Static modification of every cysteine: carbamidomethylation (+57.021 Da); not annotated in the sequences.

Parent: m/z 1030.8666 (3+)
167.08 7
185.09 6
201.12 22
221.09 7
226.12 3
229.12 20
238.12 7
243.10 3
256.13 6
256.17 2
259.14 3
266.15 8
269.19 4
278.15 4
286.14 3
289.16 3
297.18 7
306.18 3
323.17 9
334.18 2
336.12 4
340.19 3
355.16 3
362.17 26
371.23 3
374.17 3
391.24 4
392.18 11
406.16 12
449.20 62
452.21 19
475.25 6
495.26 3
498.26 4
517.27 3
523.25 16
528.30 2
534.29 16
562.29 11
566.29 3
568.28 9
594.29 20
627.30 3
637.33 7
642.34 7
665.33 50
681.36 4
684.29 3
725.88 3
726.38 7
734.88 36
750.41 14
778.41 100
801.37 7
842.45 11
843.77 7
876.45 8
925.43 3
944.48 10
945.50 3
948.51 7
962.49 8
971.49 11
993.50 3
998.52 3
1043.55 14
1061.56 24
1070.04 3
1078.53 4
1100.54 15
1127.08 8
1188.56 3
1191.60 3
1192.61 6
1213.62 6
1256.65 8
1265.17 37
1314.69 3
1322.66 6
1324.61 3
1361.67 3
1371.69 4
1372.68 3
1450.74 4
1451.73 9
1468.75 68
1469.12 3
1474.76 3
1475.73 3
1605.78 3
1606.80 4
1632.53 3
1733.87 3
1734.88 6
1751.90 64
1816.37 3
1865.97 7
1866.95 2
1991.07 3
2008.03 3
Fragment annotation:
167.08: int. PS-H2O
185.09: int. PS
201.12: a2
221.09: int. YG
226.12: int. PQ
229.12: b2
238.12: int. PGT-H2O
256.13: int. PGT
256.17: int. AAI
278.15: y2
323.17: int. PPQ
334.18: int. IYG
355.16: int. PQE
374.17: b3-H2O
391.24: y3
392.18: b3
449.20: b4
452.21: int. PPQE
498.26: int. PGTLE
523.25: int. PPQEA
528.30: y4
534.29: a5
562.29: b5
627.30: int. PGTLEE
642.34: y5
725.88: y13-H2O^2+
734.88: y13^2+
842.45: y7
876.45: y16^2+
971.49: y8
1100.54: y9
1213.62: y10
1256.65: y24-NH3^2+
1265.17: y24^2+
1314.69: y11
1322.66: b13-NH3
1371.69: y12
1450.74: y13-H2O
1451.73: y13-NH3
1468.75: y13
1733.87: y16-H2O
1734.88: y16-NH3
1751.90: y16
1991.07: b20
Likeliest peptide: DIYGLPPQEAAAIPSVPGTLEESLNHLMK, probability 99%
Elemental formula: C138H220N34O44S
Precursor mass error: +1.2 ppm
Intensity explained: 55%
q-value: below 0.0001
Source protein: Glutamine synthetase (B9G79_16980, A0A1Z3NCI2)
Protein positions: 396-424
Order not shown by the fragments: D1-I2, P6-I13, P14-V16, S23-L24, M28-K29

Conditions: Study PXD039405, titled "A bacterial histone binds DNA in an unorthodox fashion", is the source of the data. Sample details: organism: Bdellovibrio bacteriovorus; material: cells; extract: whole cell extract; method: Q Exactive, HCD, 120 min gradient. The proteins were cleaved with trypsin. For these spectra the fragmentation method was HCD.